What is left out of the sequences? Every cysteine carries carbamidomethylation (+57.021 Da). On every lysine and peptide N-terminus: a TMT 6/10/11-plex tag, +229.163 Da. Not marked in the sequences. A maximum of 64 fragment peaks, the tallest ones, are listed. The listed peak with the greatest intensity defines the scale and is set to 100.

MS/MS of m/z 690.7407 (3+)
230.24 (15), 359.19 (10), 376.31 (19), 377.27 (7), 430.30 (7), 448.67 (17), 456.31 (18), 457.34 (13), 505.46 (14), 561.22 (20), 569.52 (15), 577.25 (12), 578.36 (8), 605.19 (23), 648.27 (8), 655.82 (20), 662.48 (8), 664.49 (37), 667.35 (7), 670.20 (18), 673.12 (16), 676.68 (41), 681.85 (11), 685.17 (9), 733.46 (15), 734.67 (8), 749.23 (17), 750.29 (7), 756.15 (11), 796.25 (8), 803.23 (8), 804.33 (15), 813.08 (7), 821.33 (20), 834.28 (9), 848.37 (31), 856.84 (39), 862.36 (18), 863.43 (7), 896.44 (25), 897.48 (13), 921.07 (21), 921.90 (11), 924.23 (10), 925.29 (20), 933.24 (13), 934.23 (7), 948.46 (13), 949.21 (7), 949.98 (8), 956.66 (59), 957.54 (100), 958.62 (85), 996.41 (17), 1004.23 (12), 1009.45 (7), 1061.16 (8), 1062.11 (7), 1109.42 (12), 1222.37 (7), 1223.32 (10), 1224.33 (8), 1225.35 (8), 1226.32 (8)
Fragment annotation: {"376.31": "y1", "733.46": "y2", "896.44": "y3", "505.46": "y4++", "569.52": "y5++", "605.19": "y6++", "821.33": "y10++", "856.84": "y11++", "359.19": "b1", "430.30": "b2", "561.22": "b3", "749.23": "b5", "862.36": "b6", "848.37": "b11++", "750.29": "b5 isotope", "863.43": "b6 isotope", "897.48": "y3 isotope"}
Proposed peptide: EAMMGLAQLYKK
Confidence: 50%
Competing matches: EAMMGLAQIYKK, probability 50%

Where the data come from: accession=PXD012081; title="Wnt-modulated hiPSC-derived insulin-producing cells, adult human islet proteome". Source species: Homo sapiens. Sample details: run type: fraction series; material: hiPSC-derived pancreatic endocrine cells and adult pancreatic islets (mixed in TMT pool); extract: basic pH reversed-phase peptide fraction. Digestion enzyme: trypsin. Acquisition: CID on Orbitrap Fusion. MS2 resolution: low (0.5 m/z tolerance).